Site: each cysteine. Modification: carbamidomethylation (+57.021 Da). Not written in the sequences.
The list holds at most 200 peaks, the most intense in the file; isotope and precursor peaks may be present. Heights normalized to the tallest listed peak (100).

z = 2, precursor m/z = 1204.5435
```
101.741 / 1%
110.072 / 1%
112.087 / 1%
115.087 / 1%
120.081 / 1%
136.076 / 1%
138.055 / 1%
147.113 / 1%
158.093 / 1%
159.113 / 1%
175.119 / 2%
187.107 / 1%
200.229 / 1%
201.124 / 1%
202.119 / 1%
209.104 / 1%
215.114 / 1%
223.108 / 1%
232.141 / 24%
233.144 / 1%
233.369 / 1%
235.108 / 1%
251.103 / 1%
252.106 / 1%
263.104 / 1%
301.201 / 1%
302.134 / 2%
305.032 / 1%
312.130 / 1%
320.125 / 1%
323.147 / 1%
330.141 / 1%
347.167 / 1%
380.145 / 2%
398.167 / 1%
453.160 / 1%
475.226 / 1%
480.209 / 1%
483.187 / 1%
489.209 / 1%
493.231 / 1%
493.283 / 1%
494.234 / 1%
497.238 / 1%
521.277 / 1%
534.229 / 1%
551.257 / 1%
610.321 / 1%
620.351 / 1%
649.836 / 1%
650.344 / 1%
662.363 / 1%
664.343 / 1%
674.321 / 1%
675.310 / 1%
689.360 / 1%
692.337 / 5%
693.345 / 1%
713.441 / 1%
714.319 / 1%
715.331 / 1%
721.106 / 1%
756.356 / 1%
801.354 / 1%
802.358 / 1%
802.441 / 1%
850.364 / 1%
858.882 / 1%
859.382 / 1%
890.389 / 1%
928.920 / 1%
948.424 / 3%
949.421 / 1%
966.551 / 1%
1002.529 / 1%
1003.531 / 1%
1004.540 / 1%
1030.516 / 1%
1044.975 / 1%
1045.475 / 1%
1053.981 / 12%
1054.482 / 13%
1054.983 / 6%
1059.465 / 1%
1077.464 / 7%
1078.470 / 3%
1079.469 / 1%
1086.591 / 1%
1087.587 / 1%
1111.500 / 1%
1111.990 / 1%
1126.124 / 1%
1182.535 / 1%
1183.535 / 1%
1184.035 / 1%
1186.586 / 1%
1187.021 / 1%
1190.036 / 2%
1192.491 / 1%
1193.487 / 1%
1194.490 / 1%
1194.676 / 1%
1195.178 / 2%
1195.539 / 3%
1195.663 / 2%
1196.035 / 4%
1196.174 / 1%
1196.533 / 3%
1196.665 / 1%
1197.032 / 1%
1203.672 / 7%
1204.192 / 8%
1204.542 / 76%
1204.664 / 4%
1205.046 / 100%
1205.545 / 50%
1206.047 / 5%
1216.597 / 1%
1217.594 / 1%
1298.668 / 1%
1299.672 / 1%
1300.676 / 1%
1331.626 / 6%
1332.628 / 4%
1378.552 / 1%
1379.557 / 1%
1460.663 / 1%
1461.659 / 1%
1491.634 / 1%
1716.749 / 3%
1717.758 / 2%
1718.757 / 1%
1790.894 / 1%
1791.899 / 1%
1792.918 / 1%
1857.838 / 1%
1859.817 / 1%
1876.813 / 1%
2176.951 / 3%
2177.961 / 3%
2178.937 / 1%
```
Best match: SVDFSRPQLGEDEFSYGFDGR (secure, 99%)
Mods: none; Formula: C106H150N28O37; Calculated monoisotopic mass: 2407.0717 Da; Precursor error: +0.3 ppm; Explained intensity: 87%; Protein match: Heterogeneous nuclear ribonucleoprotein U-like protein 2 (HNRNPUL2, Q1KMD3); Location: 319-339; Species: Homo sapiens; Residues the ladder does not order: S1-V2, F4-R6, P7-Q8, G10-E11
Ion assignments: [(1205.046, "p^2 13C"), (1204.542, "p^2"), (1205.545, "p^2 13C2"), (232.141, "y2"), (1054.482, "y18^2 13C"), (1053.981, "y18^2"), (1077.464, "y9"), (1054.983, "y18^2 13C2"), (1331.626, "b12"), (1206.047, "p^2 13C3"), (692.337, "b6"), (1196.035, "p-18^2 13C"), (1332.628, "b12 13C"), (1078.470, "y9 13C"), (2176.951, "b19"), (1195.539, "p-18^2"), (1196.533, "p-18^2 13C2"), (2177.961, "b19 13C"), (1716.749, "y15"), (948.424, "y8"), (175.119, "y1"), (1717.758, "y15 13C"), (302.134, "b3"), (223.108, "int SY-28"), (120.081, "Imm-F"), (158.093, "y1-17"), (1216.597, "b11"), (1378.552, "y12"), (215.114, "y2-17"), (1192.491, "y10"), (233.144, "y2 13C"), (251.103, "int SY"), (551.257, "y5"), (1460.663, "b13"), (1461.659, "b13 13C"), (159.113, "a2"), (693.345, "b6 13C"), (714.319, "y6"), (534.229, "y5-17"), (949.421, "y8 13C"), (136.076, "Imm-Y"), (112.087, "Imm-R-17"), (1379.557, "y12 13C"), (1059.465, "y9-18"), (664.343, "a6"), (235.108, "int FS"), (1217.594, "b11 13C"), (1491.634, "y13"), (801.354, "y7"), (1079.469, "y9 13C2"), (858.882, "y15^2"), (330.141, "y3-17"), (1111.500, "y19^2"), (1194.490, "y10 13C2"), (1718.757, "y15 13C2"), (1857.838, "b16"), (1193.487, "y10 13C"), (252.106, "int SY 13C"), (1044.975, "y18-18^2"), (347.167, "y3"), (1197.032, "p-18^2 13C3"), (494.234, "y4"), (859.382, "y15^2 13C"), (675.310, "b6-17"), (802.358, "y7 13C"), (263.104, "int DF"), (850.364, "y15-17^2"), (320.125, "int GFD"), (483.187, "int YGFD"), (1045.475, "y18-18^2 13C"), (674.321, "b6-18"), (187.107, "b2")]

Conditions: Material from Homo sapiens was analysed. Sample details: material: kidney tissue; method: LC-MS/MS, Q Exactive HF. Ion dissociation was performed by HCD.